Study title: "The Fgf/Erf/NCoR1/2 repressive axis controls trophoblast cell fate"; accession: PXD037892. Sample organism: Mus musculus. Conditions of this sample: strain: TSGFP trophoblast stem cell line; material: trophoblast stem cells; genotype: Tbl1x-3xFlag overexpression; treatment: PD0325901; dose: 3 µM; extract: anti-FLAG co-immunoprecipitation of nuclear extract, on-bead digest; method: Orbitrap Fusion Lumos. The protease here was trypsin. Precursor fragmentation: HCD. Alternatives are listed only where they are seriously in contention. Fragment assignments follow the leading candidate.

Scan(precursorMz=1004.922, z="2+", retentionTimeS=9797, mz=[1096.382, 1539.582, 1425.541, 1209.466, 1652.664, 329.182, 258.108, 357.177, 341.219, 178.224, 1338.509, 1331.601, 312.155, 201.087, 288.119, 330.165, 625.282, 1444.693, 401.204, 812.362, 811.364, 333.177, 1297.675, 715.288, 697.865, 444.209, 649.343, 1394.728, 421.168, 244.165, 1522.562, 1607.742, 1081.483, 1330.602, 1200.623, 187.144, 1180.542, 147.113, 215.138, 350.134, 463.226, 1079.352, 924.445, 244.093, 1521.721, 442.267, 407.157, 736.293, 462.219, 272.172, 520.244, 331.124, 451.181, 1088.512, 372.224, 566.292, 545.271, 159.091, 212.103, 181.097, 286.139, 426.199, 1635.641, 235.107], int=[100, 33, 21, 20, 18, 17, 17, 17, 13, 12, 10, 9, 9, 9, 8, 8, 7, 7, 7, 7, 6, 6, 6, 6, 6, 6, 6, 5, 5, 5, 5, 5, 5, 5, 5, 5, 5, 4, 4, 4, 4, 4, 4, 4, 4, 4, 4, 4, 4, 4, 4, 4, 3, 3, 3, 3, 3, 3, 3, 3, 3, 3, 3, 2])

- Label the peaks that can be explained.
  272.17 -> y2 +PR, 421.17 -> y3 +C[+45.9877], 736.29 -> y5 +WE, 1096.38 -> y8 +PNC[+45.9877], 1209.47 -> y9 +I, 1338.51 -> y10 +E, 1425.54 -> y11 +S, 1539.58 -> y12 +N, 1652.66 -> y13 +I, 201.09 -> b2 +AE, 258.11 -> b3 +G, 357.18 -> b4 +V, 1079.35 -> y8-NH3, 1522.56 -> y12-NH3, 1635.64 -> y13-NH3, 566.29 -> b6-H2O, 329.18 -> a4, 212.10 -> internal PN, 286.14 -> internal EGV, 331.12 -> internal NSE, 444.21 -> internal INSE, 159.09 -> W immonium

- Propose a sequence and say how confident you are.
  AEGVINSEIPNC[+45.9877]WEC[+45.9877]PR
Confidence in the match: 99%
Apparently also in the isolation window: ITDAYLDQYLWYEADK, charge 2, m/z 1003.97; its peaks: 147.11 -> y1, 215.14 -> b2, 330.17 -> b3, 333.18 -> y3, 401.20 -> b4, 462.22 -> y4, 625.28 -> y5, 811.36 -> y6, 924.45 -> y7, 1330.60 -> y10